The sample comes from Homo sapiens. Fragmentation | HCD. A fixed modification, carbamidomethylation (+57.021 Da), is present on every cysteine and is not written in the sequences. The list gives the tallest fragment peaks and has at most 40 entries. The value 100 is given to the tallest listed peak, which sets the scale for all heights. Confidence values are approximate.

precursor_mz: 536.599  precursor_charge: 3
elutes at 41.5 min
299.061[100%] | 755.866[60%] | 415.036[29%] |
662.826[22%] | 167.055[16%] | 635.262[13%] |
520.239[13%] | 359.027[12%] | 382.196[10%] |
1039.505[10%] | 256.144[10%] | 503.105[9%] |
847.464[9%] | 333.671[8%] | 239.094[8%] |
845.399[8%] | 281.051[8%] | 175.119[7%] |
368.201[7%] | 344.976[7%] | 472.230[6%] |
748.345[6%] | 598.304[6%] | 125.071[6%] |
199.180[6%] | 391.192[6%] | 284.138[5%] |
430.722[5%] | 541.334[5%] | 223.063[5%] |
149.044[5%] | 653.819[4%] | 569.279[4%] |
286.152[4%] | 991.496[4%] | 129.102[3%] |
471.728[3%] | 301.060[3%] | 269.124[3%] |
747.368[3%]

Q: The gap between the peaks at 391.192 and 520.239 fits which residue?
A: The two peaks differ by 129.047; this matches glutamate (E), residue mass 129.043.

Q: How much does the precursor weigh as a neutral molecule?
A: M = (m/z − 1.00728) × 3 = 1606.775 Da.

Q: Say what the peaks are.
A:
175.12 y1
391.19 y3
520.24 y4
635.26 y5
748.35 y6
845.40 y7
471.73 y8²⁺
1039.51 y9
598.30 y10²⁺
662.83 y11²⁺
755.87 y12²⁺
284.14 b2
569.28 b4
333.67 b5²⁺
382.20 b6²⁺
430.72 b7²⁺
286.15 y2-H2O
653.82 y11-H2O²⁺
256.14 a2
472.23 int. WER

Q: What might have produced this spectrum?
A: PWERPPPLDESER (confidence 0.99)

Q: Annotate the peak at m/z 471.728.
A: m/z 471.728 represents y8²⁺, namely the last 8 residues (PPLDESER), charge 2+.

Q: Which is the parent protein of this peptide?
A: Protein phosphatase 1 regulatory subunit 1B (PPP1R1B, Q9UD71), residues 162 to 174.

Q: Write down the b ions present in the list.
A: b2, b4, b5, b6 and b7.

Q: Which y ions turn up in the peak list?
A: y1, y3, y4, y5, y6, y7, y8, y9, y10, y11 and y12.